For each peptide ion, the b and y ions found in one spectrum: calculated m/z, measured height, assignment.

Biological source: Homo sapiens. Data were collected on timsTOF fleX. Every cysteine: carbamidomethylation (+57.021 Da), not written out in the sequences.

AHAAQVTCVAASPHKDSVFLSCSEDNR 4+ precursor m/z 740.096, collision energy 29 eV
	280.140 [36] (b3)
	390.651 [85] (y6^2+)
	404.189 [62] (y3)
	434.167 [72] (y7^2+)
	479.236 [56] (b5)
	490.709 [64] (y8^2+)
	505.248 [58] (b10^2+)
	533.231 [42] (y4)
	620.263 [100] (y5)
	679.352 [48] (b7)
	765.386 [52] (b15^2+)
	780.294 [86] (y6)
	867.326 [36] (y7)
	895.910 [42] (y15^2+)
	915.949 [97] (b18^2+)
	938.451 [38] (b9)
	939.426 [51] (y16^2+)
	980.410 [69] (y8)
	989.484 [46] (b19^2+)
	1009.488 [45] (b10)
	1010.463 [30] (y18^2+)
	1046.026 [35] (b20^2+)
	1059.997 [50] (y19^2+)
	1089.542 [42] (b21^2+)
	1140.013 [47] (y20^2+)
	1167.557 [37] (b12)

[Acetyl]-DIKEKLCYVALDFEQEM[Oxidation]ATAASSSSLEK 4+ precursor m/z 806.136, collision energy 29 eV
	490.748 [78] (y10^2+)
	563.304 [76] (y5)
	650.336 [53] (y6)
	737.368 [100] (y7)
	808.405 [69] (y8)
	879.442 [50] (y9)
	947.966 [77] (b15^2+)
	980.490 [45] (y10)
	1051.527 [51] (y11)
	1086.005 [81] (b17^2+)
	1121.524 [47] (b18^2+)
	1417.149 [36] (b25^2+)

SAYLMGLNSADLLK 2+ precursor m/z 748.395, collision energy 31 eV
	260.197 [34] (y2)
	322.140 [72] (b3)
	373.281 [15] (y3)
	435.224 [84] (b4)
	488.308 [42] (y4)
	559.345 [43] (y5)
	566.264 [57] (b5)
	623.286 [51] (b6)
	646.377 [26] (y6)
	736.370 [57] (b7)
	760.420 [73] (y7)
	850.413 [14] (b8)
	873.504 [26] (y8)
	930.525 [100] (y9)
	1008.482 [25] (b10)
	1061.566 [74] (y10)
	1123.509 [26] (b11)
	1174.650 [37] (y11)
	1236.593 [10] (b12)
	1337.713 [10] (y12)
	1349.677 [34] (b13)

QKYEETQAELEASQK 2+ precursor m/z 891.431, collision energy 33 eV
	675.367 [70] (y6)
	678.309 [63] (b5)
	779.357 [100] (b6)
	804.410 [68] (y7)
	875.447 [49] (y8)
	907.416 [77] (b7)
	1104.553 [75] (y10)
	1349.622 [48] (b11)
	1525.702 [77] (y13)
	1635.750 [68] (b14)

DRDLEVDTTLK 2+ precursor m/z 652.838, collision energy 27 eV
	260.197 [81] (y2)
	272.135 [30] (b2)
	361.245 [33] (y3)
	387.162 [67] (b3)
	462.292 [58] (y4)
	500.246 [15] (b4)
	577.319 [17] (y5)
	629.289 [59] (b5)
	676.388 [45] (y6)
	728.357 [83] (b6)
	805.430 [41] (y7)
	843.384 [100] (b7)
	918.514 [13] (y8)
	944.432 [79] (b8)
	1033.541 [8] (y9)
	1045.480 [63] (b9)
	1158.564 [34] (b10)

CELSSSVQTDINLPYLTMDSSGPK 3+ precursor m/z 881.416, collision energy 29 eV
	244.166 [35] (y2)
	403.165 [100] (b3)
	490.197 [70] (b4)
	577.229 [50] (b5)
	590.278 [43] (y6)
	598.287 [90] (y11^2+)
	654.829 [98] (y12^2+)
	711.850 [83] (y13^2+)
	721.319 [50] (y7)
	763.329 [41] (b7)
	768.392 [66] (y14^2+)
	822.366 [42] (y8)
	876.430 [68] (y16^2+)
	891.388 [39] (b8)
	935.450 [49] (y9)
	992.435 [31] (b9)
	1098.514 [81] (y10)
	1107.462 [41] (b10)
	1120.541 [54] (y21^2+)
	1195.566 [60] (y11)
	1308.650 [40] (y12)
	1334.589 [10] (b12)
	1447.673 [35] (b13)

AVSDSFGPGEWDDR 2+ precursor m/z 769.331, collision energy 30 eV
	258.145 [46] (b3)
	290.146 [46] (y2)
	373.172 [45] (b4)
	405.173 [72] (y3)
	460.204 [82] (b5)
	591.252 [54] (y4)
	607.272 [51] (b6)
	664.294 [61] (b7)
	720.295 [39] (y5)
	761.346 [45] (b8)
	777.316 [30] (y6)
	818.368 [32] (b9)
	874.369 [32] (y7)
	931.390 [100] (y8)
	947.411 [30] (b10)
	1078.459 [37] (y9)
	1133.490 [7] (b11)
	1165.491 [30] (y10)
	1248.517 [7] (b12)
	1280.518 [46] (y11)
	1367.550 [23] (y12)

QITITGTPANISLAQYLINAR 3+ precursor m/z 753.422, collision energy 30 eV
	242.150 [42] (b2)
	360.199 [60] (y3)
	439.248 [100] (y7^2+)
	456.282 [25] (b4)
	473.283 [44] (y4)
	557.329 [19] (b5)
	586.367 [71] (y5)
	614.351 [63] (b6)
	715.398 [57] (b7)
	749.430 [78] (y6)
	877.489 [46] (y7)
	883.488 [46] (b9)
	901.992 [73] (y17^2+)
	948.526 [51] (y8)
	958.534 [41] (y18^2+)
	997.531 [51] (b10)
	1148.642 [46] (y10)

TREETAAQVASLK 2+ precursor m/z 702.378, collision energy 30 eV
	260.197 [66] (y2)
	516.241 [100] (b4)
	517.334 [36] (y5)
	759.363 [78] (b7)
	887.422 [80] (b8)

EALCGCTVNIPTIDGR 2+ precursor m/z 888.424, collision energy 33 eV
	314.171 [64] (b3)
	347.167 [100] (y3)
	531.223 [93] (b5)
	658.352 [99] (y6)
	792.302 [56] (b7)
	885.479 [58] (y8)
	891.370 [31] (b8)
	984.547 [52] (y9)
	1085.595 [64] (y10)
	1118.497 [42] (b10)
	1302.647 [39] (y12)

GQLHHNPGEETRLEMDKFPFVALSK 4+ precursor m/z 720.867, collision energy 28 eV
	234.145 [37] (y2)
	381.231 [57] (y7^2+)
	436.230 [48] (b4)
	454.766 [100] (y8^2+)
	517.334 [37] (y5)
	576.327 [72] (y10^2+)
	687.332 [40] (b6)
	761.456 [92] (y7)
	799.887 [77] (b14^2+)
	865.407 [40] (b15^2+)
	922.921 [63] (b16^2+)
	986.968 [30] (b17^2+)
	1060.503 [43] (b18^2+)
	1099.492 [26] (b10)
	1154.586 [6] (y20^2+)

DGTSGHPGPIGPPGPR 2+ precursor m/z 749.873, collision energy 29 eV
	523.299 [68] (y5)
	555.216 [34] (b6)
	652.269 [53] (b7)
	847.478 [25] (y9)
	919.427 [89] (b10)
	944.531 [100] (y10)
	976.448 [78] (b11)